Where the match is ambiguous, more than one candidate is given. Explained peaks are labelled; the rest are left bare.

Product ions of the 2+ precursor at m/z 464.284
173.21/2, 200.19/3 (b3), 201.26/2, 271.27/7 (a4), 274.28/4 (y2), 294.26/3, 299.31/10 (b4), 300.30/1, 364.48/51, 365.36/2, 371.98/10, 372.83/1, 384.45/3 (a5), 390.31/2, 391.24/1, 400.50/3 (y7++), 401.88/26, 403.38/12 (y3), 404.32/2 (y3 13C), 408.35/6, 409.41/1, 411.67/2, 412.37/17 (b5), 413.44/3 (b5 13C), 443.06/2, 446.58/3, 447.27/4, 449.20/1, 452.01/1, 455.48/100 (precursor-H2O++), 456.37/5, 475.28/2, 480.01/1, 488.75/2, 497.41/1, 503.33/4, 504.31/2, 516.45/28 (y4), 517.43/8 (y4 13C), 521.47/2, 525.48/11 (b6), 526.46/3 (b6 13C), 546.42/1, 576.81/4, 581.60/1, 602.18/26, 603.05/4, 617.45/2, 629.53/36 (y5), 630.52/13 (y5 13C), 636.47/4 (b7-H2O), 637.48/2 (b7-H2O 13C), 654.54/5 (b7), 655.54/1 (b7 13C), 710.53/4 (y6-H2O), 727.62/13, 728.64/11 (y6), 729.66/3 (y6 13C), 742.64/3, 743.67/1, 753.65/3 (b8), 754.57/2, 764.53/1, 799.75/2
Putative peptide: AGAVLLEVR (prob. 0.99)
Molecular formula: C41H74N12O12 | Calculated mass: 926.5549 Da | Share of listed intensity explained: 60% | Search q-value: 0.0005 | From protein: ATP-binding cassette transporter, subfamily I, member 8, SmABCI8 (SmABCI8, D8SSJ7) | Location: 17-25 | Order not fixed by the main ion series: A1-G2

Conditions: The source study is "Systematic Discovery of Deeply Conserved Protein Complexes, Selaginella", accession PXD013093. This one is from Selaginella moellendorffii. The sample: run type: fraction series; material: green tissue; extract: native protein extract, size exclusion chromatography; fraction: SEC fraction 23. The enzyme used for digestion was trypsin. Run on Orbitrap Fusion Lumos. Low-resolution MS/MS; allow 0.5 m/z on fragment masses.